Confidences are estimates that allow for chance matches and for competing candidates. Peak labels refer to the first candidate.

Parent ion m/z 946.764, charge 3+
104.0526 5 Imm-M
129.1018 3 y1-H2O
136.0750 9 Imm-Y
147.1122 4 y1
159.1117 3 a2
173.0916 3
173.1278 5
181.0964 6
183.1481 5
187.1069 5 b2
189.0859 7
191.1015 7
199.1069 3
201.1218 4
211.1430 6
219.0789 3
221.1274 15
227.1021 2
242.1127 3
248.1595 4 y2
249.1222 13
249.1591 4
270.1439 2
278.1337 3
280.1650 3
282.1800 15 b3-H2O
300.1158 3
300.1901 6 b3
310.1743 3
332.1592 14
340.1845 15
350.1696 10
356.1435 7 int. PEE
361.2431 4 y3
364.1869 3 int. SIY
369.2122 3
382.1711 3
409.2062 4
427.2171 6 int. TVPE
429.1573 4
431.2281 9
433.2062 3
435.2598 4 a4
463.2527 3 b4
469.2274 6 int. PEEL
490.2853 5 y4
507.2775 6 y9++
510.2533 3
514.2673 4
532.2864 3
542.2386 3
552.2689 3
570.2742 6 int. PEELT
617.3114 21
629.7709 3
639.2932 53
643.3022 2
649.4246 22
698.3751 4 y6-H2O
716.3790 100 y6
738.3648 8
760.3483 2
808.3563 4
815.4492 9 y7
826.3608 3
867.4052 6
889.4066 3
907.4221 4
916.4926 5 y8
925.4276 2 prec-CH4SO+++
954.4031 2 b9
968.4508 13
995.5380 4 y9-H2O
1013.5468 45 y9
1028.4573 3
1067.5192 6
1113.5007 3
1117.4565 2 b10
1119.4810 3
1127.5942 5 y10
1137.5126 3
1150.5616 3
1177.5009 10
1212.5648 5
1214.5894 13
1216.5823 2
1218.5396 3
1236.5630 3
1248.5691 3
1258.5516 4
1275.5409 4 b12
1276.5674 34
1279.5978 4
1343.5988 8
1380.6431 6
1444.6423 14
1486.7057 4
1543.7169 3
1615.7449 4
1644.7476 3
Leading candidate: VSIYSSSDDYTGMAM[Oxidation]SNPTVPEELTK - more likely than not; or VSIYSSSDDYTGM[Oxidation]AMSNPTVPEELTK - less likely
These differ only in where the modification sits.

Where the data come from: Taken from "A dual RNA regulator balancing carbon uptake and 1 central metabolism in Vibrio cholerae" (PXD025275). In terms of species, the sample is from Vibrio cholerae O1 biovar El Tor str. N16961. Sample conditions: material: cell lysate immunoprecipitate; genotype: wild type with empty vector control; treatment: anti-FLAG pull-down; medium: LB; time: mid-log phase. Peptides were generated by digestion with trypsin. Spectra were recorded on Q Exactive Plus using HCD fragmentation.